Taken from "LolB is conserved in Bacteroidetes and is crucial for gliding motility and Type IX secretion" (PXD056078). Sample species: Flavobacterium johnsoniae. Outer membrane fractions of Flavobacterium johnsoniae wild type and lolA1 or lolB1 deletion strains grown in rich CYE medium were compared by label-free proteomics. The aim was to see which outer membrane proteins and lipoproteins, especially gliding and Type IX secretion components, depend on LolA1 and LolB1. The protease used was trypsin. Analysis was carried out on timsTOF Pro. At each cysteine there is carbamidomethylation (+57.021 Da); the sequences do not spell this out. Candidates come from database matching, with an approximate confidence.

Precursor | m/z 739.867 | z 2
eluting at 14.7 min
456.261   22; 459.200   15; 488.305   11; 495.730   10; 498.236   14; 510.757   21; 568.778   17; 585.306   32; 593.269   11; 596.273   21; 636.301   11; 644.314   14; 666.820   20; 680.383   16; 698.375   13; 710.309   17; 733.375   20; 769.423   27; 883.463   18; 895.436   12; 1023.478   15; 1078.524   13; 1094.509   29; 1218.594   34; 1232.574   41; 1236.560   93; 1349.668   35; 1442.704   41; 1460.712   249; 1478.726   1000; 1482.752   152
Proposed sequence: ELTDHNALEAHTK
Confidence in the match: 99%
Alternatives: none in contention
PTMs: none | Molecular formula: C62H99N19O23 | Theoretical neutral mass: 1477.7161 Da | Cleavages seen: 9 of 12 | Protein: Predicted Fe2+/Mn2+ transporter, VIT1/CCC1 family (SAMN05444388_12513, A0A1M5W8G7) | Protein positions: 117-129 | Organism: Flavobacterium johnsoniae
Labelled peaks:
mz,ion
456.26,y_4
585.31,y_5
698.38,y_6
769.42,y_7
883.46,y_8
510.76,y_9 2+
1349.67,y_12
459.20,b_4
596.27,b_5
710.31,b_6
1023.48,b_9
1094.51,b_10
666.82,b_12 2+
680.38,y_6-H2O
1218.59,y_11-H2O
1478.73,precursor